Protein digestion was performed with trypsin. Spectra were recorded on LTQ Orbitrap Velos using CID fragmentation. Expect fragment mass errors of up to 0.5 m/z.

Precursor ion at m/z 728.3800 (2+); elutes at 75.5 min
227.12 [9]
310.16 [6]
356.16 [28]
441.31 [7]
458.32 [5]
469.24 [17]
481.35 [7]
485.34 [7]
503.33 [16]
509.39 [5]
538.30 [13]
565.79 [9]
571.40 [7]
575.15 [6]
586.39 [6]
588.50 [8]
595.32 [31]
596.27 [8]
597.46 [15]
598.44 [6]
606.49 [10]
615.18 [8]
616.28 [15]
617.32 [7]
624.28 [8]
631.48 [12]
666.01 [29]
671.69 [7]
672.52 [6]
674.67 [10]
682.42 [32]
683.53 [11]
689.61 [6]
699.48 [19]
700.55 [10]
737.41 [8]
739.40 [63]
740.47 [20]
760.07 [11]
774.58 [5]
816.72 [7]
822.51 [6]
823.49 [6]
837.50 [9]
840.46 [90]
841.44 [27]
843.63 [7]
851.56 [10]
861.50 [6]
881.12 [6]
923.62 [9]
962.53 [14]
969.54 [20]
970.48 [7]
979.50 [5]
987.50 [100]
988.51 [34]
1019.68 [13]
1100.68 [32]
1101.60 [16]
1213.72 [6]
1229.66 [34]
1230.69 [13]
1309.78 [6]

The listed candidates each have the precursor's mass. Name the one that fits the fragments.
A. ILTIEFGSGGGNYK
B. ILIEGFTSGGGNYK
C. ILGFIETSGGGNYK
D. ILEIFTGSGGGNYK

Option: D; peptide: ILEIFTGSGGGNYK. b and y ion matches: 14 for A, 14 for B, 13 for C and 19 for D.

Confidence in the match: secure
Peaks accounted for: 310.16 = y2, 481.35 = y4, 538.30 = y5, 595.32 = y6, 682.42 = y7, 739.40 = y8, 840.46 = y9, 987.50 = y10, 1100.68 = y11, 1229.66 = y12, 227.12 = b2, 356.16 = b3, 469.24 = b4, 616.28 = b5, 774.58 = b7, 861.50 = b8, 1309.78 = b13, 822.51 = y9-18, 823.49 = y9-17, 969.54 = y10-18, 485.34 = y10-18^2+, 606.49 = y12-18^2+, 699.48 = b6-18, 843.63 = b8-18, 441.31 = a4, 588.50 = a5, 689.61 = a6, 596.27 = y6 iso1, 617.32 = b5 iso1, 683.53 = y7 iso1, 700.55 = b6-18 iso1, 740.47 = y8 iso1, 841.44 = y9 iso1, 988.51 = y10 iso1, 1101.60 = y11 iso1, 1230.69 = y12 iso1